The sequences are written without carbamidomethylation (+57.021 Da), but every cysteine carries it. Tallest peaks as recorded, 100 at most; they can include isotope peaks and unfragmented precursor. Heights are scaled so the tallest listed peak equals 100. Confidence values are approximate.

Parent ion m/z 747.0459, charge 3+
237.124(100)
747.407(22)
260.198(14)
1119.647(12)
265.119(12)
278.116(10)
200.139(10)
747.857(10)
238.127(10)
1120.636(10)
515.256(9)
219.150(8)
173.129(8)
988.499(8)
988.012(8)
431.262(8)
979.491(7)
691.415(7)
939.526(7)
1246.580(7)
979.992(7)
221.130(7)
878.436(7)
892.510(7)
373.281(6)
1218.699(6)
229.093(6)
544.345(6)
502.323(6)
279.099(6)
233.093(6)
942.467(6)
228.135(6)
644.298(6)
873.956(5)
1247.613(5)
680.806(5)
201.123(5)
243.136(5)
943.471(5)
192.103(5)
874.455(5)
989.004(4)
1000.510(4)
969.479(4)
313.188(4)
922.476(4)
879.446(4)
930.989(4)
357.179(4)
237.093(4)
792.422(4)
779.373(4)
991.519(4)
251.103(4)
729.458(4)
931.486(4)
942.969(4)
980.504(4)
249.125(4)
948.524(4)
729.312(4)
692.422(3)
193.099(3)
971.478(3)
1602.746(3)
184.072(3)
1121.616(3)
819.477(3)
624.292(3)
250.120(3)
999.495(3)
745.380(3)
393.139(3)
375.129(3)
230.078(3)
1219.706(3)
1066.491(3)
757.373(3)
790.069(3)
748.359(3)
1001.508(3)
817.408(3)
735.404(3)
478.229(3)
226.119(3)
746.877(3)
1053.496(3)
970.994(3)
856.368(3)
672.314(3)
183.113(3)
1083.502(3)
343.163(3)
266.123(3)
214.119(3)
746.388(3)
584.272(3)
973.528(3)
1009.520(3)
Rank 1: TYNNYNNHVNLYNIEIIK [very high, 99%]
Mods: none | Chemical formula: C101H151N27O31 | Monoisotopic mass: 2238.1069 Da | Share of listed intensity explained: 39% | Bond coverage: 12 of 17
Assigned peaks: 260.198 [y2], 373.281 [y3], 502.323 [y4], 729.458 [y6], 892.510 [y7], 1119.647 [y9], 1218.699 [y10], 735.404 [y12^2], 792.422 [y13^2], 873.956 [y14^2], 930.989 [y15^2], 988.012 [y16^2], 265.119 [b2], 922.476 [y15-NH3^2], 979.491 [y16-NH3^2], 237.124 [a2], 357.179 [int. NIE], 238.127 [a2 13C], 266.123 [b2 13C], 874.455 [y14^2 13C], 931.486 [y15^2 13C], 979.992 [y16-NH3^2 13C], 1219.706 [y10 13C]

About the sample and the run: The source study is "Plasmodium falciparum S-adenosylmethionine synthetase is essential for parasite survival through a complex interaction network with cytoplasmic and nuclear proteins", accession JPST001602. Recorded for this sample: organism: Plasmodium falciparum; strain: NF54; extract: streptavidin pull-down of biotinylated proteins; method: nanoLC-MS/MS Orbitrap Exploris 480 DDA positive mode. The proteins were cleaved with trypsin. Method used for fragmentation: HCD.